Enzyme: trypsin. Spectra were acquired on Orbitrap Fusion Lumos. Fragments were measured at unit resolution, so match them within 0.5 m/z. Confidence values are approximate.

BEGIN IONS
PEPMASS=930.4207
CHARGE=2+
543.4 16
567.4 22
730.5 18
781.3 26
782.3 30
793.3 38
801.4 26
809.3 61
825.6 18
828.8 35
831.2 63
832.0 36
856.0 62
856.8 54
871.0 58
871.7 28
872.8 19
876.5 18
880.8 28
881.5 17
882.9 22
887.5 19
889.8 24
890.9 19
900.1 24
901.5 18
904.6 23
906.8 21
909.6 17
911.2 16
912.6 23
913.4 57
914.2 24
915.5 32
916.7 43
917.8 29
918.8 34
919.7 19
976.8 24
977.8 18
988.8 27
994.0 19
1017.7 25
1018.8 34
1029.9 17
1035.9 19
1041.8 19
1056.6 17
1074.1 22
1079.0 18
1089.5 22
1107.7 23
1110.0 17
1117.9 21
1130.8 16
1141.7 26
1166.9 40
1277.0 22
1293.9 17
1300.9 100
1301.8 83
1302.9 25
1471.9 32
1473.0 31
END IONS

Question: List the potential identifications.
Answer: GFAIGNPWTDAYYDNR, probability 99%

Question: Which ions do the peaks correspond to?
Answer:
- 543.4: b6-NH3
- 567.4: y4
- 730.5: y5
- 793.3: y13^2
- 801.4: y6
- 825.6: b8-H2O
- 828.8: y14^2
- 916.7: y7
- 917.8: y7 M+1
- 1017.7: y8
- 1041.8: b10-H2O
- 1130.8: b11
- 1293.9: b12
- 1300.9: y10
- 1301.8: y10 M+1
- 1471.9: y12
- 1473.0: y12 M+1

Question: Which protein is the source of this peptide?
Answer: Carboxypeptidase (SCPLa5-1, D8RU74), residues 215 to 230.

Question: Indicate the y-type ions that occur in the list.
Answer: y4, y5, y6, y7, y8, y10, y12, y13 and y14.

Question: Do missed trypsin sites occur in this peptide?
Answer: None were missed.